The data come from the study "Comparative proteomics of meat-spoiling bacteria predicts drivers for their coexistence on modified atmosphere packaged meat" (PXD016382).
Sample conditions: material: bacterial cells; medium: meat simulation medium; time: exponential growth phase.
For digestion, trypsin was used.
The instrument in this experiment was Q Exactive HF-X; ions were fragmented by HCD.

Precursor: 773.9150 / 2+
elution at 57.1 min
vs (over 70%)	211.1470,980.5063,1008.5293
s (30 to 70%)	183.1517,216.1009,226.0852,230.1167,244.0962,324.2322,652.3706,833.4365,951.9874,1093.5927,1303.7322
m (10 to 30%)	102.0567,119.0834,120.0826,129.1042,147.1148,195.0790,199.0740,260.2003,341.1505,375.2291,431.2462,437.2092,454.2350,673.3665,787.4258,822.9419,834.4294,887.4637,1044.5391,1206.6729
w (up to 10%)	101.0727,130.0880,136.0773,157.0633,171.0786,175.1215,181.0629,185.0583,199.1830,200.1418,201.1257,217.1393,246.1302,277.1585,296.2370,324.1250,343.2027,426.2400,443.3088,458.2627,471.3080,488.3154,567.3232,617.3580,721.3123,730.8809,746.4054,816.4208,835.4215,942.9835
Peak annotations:
147.1148,y1 +K
260.2003,y2 +L
375.2291,y3 +D
488.3154,y4 +I
617.3580,y5 +E
746.4054,y6 +E
833.4365,y7 +S
980.5063,y8 +F
1093.5927,y9 +I
1206.6729,y10 +L
1303.7322,y11 +P
652.3706,y11²⁺
244.0962,b2 +NE
341.1505,b3 +P
454.2350,b4 +L
567.3232,b5 +I
129.1042,y1-H2O
130.0880,y1-NH3
226.0852,b2-H2O
324.1250,b3-NH3
437.2092,b4-NH3
216.1009,a2
426.2400,a4
183.1517,PL-CO internal
211.1470,PL internal
324.2322,PLI internal
102.0567,E immonium
120.0826,F immonium
Peptide: NEPLIFSEEIDLK (0.99)
Modifications: none | Elemental formula: C70H111N15O24 | Cleavages seen: 11 of 12 | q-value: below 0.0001 | Order taken from the database: N1-E2